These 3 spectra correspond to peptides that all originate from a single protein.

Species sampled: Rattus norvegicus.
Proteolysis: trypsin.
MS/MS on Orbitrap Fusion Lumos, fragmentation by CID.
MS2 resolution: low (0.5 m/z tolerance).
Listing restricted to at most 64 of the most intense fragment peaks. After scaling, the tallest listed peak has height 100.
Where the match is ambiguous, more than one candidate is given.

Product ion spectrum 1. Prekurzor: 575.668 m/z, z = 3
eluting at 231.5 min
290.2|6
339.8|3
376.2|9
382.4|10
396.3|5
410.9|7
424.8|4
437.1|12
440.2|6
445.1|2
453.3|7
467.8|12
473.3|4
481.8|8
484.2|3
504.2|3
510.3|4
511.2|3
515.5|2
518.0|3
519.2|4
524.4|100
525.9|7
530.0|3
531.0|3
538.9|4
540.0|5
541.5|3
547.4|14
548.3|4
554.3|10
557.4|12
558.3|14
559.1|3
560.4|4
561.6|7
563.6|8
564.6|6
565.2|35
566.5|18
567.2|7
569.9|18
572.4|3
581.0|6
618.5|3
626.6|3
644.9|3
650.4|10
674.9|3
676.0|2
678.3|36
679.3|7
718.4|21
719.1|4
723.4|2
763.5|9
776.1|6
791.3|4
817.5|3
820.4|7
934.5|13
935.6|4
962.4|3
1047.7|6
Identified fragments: y2 +DR (290.2); y3 +M(ox) (437.1); y4 +Q (565.2); y5 +L (678.3); y6 +L (791.3); y6++ (396.3); y7++ +N (453.3); y8 +G (962.4); y8++ (481.8); b2 +(tmt)-PL (440.2); b4 +PL (650.4); b5 +L (763.5); b5++ (382.4); b7 +GN (934.5); b7++ (467.8); b8 +L (1047.7); b8++ (524.4); b10++ +LQ (644.9); b11++ +M(ox) (718.4); precursor-H2O+++ (569.9); y5 13C (679.3); b7 13C (935.6)
Suggested sequence: (tmt)-PLPLLGNLLQM(ox)DR
ID confidence: confident, 99%

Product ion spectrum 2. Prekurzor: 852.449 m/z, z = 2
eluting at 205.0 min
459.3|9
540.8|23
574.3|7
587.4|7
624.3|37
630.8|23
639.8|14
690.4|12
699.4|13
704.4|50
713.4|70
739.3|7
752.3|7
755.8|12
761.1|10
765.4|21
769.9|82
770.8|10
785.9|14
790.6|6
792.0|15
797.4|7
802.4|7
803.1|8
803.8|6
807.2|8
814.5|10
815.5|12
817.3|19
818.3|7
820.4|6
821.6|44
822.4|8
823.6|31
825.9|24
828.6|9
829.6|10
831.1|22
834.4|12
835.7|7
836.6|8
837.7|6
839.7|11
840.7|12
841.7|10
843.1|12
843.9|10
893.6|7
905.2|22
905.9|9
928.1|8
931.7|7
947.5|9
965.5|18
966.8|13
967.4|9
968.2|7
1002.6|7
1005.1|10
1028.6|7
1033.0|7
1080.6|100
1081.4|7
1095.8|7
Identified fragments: y5 (624.3); y6 +D (739.3); b5 (765.4); b7 +SL (965.5); b8 +D (1080.6); b11++ +PTF (713.4); b12++ +L (769.9); b7-H2O (947.5); b6-H2O or y7-H2O (834.4); b8 13C (1081.4)
Suggested sequence: (tmt)-NHQGVSLDPTFLF
ID confidence: confident, 99%

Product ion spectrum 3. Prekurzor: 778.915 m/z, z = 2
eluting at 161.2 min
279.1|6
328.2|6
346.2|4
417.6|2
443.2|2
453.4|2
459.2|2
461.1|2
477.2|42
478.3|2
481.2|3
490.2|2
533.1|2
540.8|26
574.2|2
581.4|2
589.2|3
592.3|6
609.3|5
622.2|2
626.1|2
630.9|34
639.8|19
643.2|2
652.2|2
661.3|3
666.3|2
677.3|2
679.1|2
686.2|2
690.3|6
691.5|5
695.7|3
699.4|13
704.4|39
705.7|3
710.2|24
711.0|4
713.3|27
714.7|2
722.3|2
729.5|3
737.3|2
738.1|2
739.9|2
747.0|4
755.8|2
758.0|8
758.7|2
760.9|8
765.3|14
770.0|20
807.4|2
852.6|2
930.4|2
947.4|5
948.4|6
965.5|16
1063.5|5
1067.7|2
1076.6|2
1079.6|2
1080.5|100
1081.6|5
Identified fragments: y2 +FL (279.1); y4 +PT (477.2); y10 (1076.6); b2 +(tmt)-NH (481.2); b3 +Q (609.3); b4 +G (666.3); b5 +V (765.3); b7 +SL (965.5); b8 +D (1080.5); b8++ (540.8); b10++ +PT (639.8); b11++ +F (713.3); y4-H2O (459.2); y5-H2O (574.2); b7-H2O (947.4); b8-NH3 (1063.5); b10-H2O++ (630.9); b11-H2O++ (704.4); a5 (737.3); precursor-H2O++ (770.0); y4 13C (478.3); b8 13C (1081.6)
Suggested sequence: (tmt)-NHQGVSLDPTFL
ID confidence: confident, 99%

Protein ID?
Cytochrome P450 2B3 (Cyp2b3, P13107).

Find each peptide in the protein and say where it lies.
PLPLLGNLLQMDR (36-48), NHQGVSLDPTFL (159-170), NHQGVSLDPTFLF (159-171).

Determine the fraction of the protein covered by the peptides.
26 of 491 residues, which is 5%.